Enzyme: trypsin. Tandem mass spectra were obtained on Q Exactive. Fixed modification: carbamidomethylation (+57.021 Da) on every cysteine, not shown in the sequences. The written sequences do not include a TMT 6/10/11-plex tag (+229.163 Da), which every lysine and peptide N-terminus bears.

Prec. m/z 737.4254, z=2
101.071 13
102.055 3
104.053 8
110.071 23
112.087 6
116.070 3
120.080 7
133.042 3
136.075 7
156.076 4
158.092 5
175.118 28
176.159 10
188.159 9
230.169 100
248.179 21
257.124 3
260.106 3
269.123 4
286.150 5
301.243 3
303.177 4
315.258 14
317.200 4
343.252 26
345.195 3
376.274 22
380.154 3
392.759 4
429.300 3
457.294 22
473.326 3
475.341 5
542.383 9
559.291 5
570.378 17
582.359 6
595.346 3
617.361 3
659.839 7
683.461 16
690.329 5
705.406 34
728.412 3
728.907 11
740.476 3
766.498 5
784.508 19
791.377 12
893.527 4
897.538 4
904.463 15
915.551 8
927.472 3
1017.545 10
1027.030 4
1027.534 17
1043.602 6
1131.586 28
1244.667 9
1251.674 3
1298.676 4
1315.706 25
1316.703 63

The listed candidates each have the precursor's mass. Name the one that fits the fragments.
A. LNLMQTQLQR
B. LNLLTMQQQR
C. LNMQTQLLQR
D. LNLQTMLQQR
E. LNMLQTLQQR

B - LNLLTMQQQR.

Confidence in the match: 0.99
Marked peaks: y1+ = 175.118 | y2+ = 303.177 | y4+ = 559.291 | y5+ = 690.329 | y6+ = 791.377 | y7+ = 904.463 | y8+ = 1017.545 | y9+ = 1131.586 | b1+ = 343.252 | b2+ = 457.294 | b3+ = 570.378 | b4+ = 683.461 | b5+ = 784.508 | b6+ = 915.551 | b7+ = 1043.602 | y1-NH3+ = 158.092 | y2-NH3+ = 286.150 | b5-H2O+ = 766.498 | b6-H2O+ = 897.538 | a1+ = 315.258 | a2+ = 429.300 | a3+ = 542.383 | precursor-H2O++ = 728.412 | precursor-NH3++ = 728.907 | imm Q = 101.071 | imm M = 104.053 | imm R-NH3 = 112.087 | intact tag = 230.169